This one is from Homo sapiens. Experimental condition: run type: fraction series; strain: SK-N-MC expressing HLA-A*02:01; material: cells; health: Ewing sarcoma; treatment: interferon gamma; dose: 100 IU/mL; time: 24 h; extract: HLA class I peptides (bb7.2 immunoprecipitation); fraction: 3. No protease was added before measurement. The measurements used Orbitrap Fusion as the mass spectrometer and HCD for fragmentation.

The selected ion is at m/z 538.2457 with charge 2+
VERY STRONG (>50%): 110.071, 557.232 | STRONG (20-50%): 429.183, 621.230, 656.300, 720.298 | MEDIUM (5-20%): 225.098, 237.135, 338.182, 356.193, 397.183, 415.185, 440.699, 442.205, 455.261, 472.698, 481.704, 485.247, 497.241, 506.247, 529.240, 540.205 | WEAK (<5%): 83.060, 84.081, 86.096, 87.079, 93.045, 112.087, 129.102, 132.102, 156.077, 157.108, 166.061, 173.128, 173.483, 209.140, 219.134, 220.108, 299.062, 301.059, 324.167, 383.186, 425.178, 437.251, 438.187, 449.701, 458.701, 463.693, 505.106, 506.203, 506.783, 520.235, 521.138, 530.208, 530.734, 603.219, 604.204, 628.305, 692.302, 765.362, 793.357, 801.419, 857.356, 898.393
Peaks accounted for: 132.10 y1, 219.13 y2, 356.19 y3, 455.26 y4, 506.20 b4, 621.23 b5, 720.30 b6, 857.36 b7, 429.18 b7^2+, 472.70 b8^2+, 338.18 y3-H2O, 437.25 y4-H2O, 442.21 b4-CH4SO, 557.23 b5-CH4SO, 603.22 b5-H2O, 604.20 b5-NH3, 656.30 b6-CH4SO, 793.36 b7-CH4SO, 463.69 b8-H2O^2+, 692.30 a6, 506.25 precursor-CH4SO^2+, 529.24 precursor-H2O^2+, 209.14 int(VH-CO), 225.10 int(HS), 237.14 int(VH), 324.17 int(VHS), 86.10 immonium L/I, 110.07 immonium H, 112.09 immonium R-NH3
Interpretation: RM[Oxidation]SDDVHSL
Match probability: 0.99
Mods: oxidation on M2; Calculated mass: 1074.4764 Da; Error: +0.4 ppm; Bond coverage: 5 of 8; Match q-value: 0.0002; Species: Homo sapiens; Precursor neutral mass: 1074.477 Da